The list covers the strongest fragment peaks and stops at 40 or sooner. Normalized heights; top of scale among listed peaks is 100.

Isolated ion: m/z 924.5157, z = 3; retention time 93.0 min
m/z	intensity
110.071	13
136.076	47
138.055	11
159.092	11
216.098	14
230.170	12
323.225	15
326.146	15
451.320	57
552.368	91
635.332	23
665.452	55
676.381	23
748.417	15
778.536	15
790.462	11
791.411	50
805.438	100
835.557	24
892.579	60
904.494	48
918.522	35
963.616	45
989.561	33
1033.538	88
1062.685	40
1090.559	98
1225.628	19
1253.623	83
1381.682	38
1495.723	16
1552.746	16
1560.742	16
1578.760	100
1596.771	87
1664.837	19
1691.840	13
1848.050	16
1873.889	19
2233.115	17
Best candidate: [TMTpro]-ELEDLEGYQNTIVAGGLITK[TMTpro]
Est. probability: 99%
PTMs: a TMTpro tag on the N-terminus and a TMTpro tag on K20; Theoretical neutral mass: 2770.5250 Da; Precursor error: +0.1 ppm; Matched intensity: 74%; Backbone bonds with an ion: 17 of 19; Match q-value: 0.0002; Source protein: Pre-mRNA processing factor 40 homolog A (Prpf40a, A0ABK0LZG3); Residues: 229-248; Taxon: Rattus norvegicus; Neutral mass: 2770.525 Da
Assignments:
451.320	y1
552.368	y2
665.452	y3
778.536	y4
835.557	y5
892.579	y6
963.616	y7
1062.685	y8
676.381	b3
791.411	b4
904.494	b5
1033.538	b6
1090.559	b7
1253.623	b8
1381.682	b9
1495.723	b10
1596.771	b11
1578.760	b11-H2O
1691.840	b12-H2O
1225.628	a8
216.098	internal-NT
136.076	immonium Y

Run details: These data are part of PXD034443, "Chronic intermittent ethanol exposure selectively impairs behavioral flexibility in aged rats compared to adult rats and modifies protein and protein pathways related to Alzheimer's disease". The biological material was derived from Rattus norvegicus. Conditions of this sample: material: hippocampus; time: young adult (8 weeks old at start); tmt mix: ethanol gavage and water gavage rats; fraction: 24. The protease used was trypsin. Acquisition instrument: Q Exactive HF.